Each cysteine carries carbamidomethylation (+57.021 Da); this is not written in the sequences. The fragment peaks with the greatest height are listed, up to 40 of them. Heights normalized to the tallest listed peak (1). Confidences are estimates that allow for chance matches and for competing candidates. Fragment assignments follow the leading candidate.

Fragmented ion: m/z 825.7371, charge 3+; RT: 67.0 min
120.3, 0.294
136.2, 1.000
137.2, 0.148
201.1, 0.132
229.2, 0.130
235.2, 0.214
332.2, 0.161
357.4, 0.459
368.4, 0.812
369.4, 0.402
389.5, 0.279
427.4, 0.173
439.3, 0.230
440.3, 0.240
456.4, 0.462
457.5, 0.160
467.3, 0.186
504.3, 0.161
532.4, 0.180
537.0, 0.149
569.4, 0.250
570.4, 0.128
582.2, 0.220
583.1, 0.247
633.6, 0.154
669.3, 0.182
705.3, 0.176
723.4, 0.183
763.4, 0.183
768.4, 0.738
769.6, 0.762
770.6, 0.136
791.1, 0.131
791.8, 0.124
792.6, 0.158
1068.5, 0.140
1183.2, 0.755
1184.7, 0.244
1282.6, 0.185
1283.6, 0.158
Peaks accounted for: none
Top hit: unidentified

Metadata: Organisms in this study: Homo sapiens and Mus musculus. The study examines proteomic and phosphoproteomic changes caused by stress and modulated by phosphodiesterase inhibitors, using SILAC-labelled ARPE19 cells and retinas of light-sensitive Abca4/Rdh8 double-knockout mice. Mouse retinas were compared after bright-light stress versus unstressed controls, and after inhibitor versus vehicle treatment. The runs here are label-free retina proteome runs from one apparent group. Sample conditions: genotype: Abca4-/-Rdh8-/- double knockout; material: retina. Digest: trypsin. The mass spectrometer used was Orbitrap Fusion Lumos, with HCD as the fragmentation method. Fragments were measured at unit resolution, so match them within 0.5 m/z.